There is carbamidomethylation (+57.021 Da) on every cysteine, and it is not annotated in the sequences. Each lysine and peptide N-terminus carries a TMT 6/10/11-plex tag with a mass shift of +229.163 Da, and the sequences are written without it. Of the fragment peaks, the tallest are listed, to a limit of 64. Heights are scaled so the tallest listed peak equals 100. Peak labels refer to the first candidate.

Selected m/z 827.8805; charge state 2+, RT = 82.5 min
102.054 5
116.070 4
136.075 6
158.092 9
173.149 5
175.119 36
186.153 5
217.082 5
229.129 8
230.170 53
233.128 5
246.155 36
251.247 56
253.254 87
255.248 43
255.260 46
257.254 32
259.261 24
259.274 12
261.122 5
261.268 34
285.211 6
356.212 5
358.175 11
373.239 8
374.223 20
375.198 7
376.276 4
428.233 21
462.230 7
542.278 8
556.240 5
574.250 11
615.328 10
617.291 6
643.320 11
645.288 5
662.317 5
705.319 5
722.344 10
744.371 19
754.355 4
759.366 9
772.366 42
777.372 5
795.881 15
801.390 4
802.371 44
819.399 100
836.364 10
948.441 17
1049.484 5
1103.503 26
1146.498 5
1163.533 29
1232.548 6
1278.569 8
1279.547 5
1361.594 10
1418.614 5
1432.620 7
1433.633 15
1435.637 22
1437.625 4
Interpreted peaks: y1 at 175.119; y2 at 246.155; y3 at 375.198; y4 at 462.230; y6 at 722.344; y7 at 819.399; y8 at 948.441; y9 at 1049.484; y10 at 1163.533; b5 at 836.364; y1-NH3 at 158.092; y2-NH3 at 229.129; y3-NH3 at 358.175; y6-NH3 at 705.319; y7-H2O at 801.390; y7-NH3 at 802.371; y10-NH3 at 1146.498; b2-CH4SO at 428.233; b3-CH4SO at 542.278; b4-CH4SO at 643.320; b5-CH4SO at 772.366; precursor-CH4SO²⁺ at 795.881; int PPYSE at 574.250; int PPYSEA at 645.288; imm. E at 102.054; imm. Y at 136.075; intact tag at 230.170
Best match: M(+15.99)DNTEPPYSEAR
Conf.: very high
Modifications: oxidation on M1 | Molecular formula: C66[13C]4H108N17[15N]O26S | Calculated monoisotopic mass: 1653.7507 Da | Matched intensity: 47% | Cleavages seen: 9 of 11 | Measured neutral mass: 1653.746 Da

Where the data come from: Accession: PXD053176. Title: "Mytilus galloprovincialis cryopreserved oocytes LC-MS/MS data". Species: Mytilus galloprovincialis. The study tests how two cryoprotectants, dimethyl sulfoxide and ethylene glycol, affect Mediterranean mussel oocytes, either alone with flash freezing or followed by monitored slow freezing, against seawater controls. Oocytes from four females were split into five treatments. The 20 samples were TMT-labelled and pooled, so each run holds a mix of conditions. Sample conditions: material: oocytes; multiplexed conditions: seawater control, DMSO 1.5 M, ethylene glycol 1.5 M, each cryoprotectant with flash freezing or monitored slow freezing; fraction: 1. The protease used was trypsin. What were the spectra measured on? LTQ Orbitrap Elite.